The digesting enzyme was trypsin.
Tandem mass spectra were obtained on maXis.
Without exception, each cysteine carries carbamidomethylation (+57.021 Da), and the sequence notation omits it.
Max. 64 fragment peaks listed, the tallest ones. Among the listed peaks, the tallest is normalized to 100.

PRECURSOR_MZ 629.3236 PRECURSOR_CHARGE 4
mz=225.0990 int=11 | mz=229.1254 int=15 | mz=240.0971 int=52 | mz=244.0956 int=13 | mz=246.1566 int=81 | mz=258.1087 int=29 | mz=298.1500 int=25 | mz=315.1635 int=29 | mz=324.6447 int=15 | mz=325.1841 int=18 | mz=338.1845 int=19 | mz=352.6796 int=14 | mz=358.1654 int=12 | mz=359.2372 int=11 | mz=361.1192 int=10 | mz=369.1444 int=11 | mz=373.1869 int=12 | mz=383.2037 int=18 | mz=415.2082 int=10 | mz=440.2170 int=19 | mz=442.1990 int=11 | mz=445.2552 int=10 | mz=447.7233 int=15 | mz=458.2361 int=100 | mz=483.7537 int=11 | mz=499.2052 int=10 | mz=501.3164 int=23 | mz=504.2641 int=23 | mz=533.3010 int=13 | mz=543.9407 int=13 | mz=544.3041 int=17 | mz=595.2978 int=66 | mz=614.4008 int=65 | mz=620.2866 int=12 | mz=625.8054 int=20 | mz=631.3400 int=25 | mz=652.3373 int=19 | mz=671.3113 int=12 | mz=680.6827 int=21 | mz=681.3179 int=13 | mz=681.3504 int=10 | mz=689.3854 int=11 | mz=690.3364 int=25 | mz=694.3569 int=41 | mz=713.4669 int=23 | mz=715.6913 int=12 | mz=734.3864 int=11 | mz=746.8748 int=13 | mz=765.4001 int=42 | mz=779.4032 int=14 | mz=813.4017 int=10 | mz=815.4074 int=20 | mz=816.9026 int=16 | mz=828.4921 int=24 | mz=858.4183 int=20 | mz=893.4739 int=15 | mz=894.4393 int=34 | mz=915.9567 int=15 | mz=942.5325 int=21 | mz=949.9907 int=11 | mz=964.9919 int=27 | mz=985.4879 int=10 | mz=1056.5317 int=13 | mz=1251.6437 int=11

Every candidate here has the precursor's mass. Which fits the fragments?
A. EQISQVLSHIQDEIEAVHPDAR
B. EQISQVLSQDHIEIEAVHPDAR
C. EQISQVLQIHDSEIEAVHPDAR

A, which is EQISQVLSHIQDEIEAVHPDAR. Number of matched b and y ions: 16 for A, 14 for B and 12 for C.

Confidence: strong
Ion assignments: y2+ = 246.1566 | y4+ = 458.2361 | y5+ = 595.2978 | y5++ = 298.1500 | y6+ = 694.3569 | y7+ = 765.4001 | y7++ = 383.2037 | y8+ = 894.4393 | y8++ = 447.7233 | y9++ = 504.2641 | y12++ = 690.3364 | y13++ = 746.8748 | y14++ = 815.4074 | y14+++ = 543.9407 | y17++ = 964.9919 | b2+ = 258.1087 | y2-NH3+ = 229.1254 | y12-H2O++ = 681.3179 | b2-H2O+ = 240.0971 | b4-H2O+ = 440.2170 | b12-NH3++ = 681.3504 | int. SH = 225.0990 | int. LSH = 338.1845